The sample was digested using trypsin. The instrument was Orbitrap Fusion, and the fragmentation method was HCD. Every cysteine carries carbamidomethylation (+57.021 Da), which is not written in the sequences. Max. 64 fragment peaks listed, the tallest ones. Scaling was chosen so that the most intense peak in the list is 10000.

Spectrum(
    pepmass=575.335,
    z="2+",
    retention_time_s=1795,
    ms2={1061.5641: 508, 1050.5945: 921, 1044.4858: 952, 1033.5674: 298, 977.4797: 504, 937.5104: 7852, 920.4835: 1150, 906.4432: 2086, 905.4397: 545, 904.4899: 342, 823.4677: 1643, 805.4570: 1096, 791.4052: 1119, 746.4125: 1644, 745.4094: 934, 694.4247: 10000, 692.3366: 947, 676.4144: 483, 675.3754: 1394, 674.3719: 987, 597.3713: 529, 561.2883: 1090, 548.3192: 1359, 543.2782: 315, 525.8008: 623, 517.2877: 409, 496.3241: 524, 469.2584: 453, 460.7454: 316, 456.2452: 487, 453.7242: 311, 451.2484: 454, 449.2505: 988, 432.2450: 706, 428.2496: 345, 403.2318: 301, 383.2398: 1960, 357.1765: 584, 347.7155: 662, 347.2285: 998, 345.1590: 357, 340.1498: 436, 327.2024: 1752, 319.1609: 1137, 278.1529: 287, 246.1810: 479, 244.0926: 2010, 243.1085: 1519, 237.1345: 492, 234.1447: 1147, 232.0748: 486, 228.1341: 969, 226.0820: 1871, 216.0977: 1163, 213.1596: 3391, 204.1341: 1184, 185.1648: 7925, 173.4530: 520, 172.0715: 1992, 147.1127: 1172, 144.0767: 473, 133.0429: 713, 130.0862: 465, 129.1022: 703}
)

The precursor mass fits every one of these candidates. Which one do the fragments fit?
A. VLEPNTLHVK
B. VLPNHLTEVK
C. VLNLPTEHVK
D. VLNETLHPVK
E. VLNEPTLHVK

Answer: E, VLNEPTLHVK. A count of matched b and y ions gives 11 for A, 8 for B, 11 for C, 13 for D and 16 for E.

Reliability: high
Marked peaks: [(129.1022, "y1-H2O"), (130.0862, "y1-NH3"), (147.1127, "y1"), (185.1648, "a2"), (213.1596, "b2"), (216.0977, "internal-NE-CO"), (226.0820, "internal-NE-H2O"), (228.1341, "internal-LN"), (237.1345, "internal-HV"), (244.0926, "internal-NE"), (246.1810, "y2"), (327.2024, "b3"), (347.7155, "y6^2"), (357.1765, "internal-LNE"), (383.2398, "y3"), (403.2318, "y7-H2O^2"), (428.2496, "a4"), (449.2505, "internal-PTLH"), (456.2452, "b4"), (460.7454, "y8-NH3^2"), (469.2584, "y8^2"), (496.3241, "y4"), (517.2877, "y9-NH3^2"), (525.8008, "y9^2"), (548.3192, "internal-PTLHV"), (597.3713, "y5"), (676.4144, "y6-H2O"), (694.4247, "y6"), (805.4570, "y7-H2O"), (823.4677, "y7"), (904.4899, "b8"), (920.4835, "y8-NH3"), (937.5104, "y8"), (1033.5674, "y9-NH3"), (1050.5945, "y9")]
Probable second peptide in the scan: NGACAIEIDGK [z=2] - b2 172.0715, y2 204.1341, b3 243.1085, y3 319.1609, y4 432.2450, y5 561.2883, y6 674.3719, y7 745.4094, y8 905.4397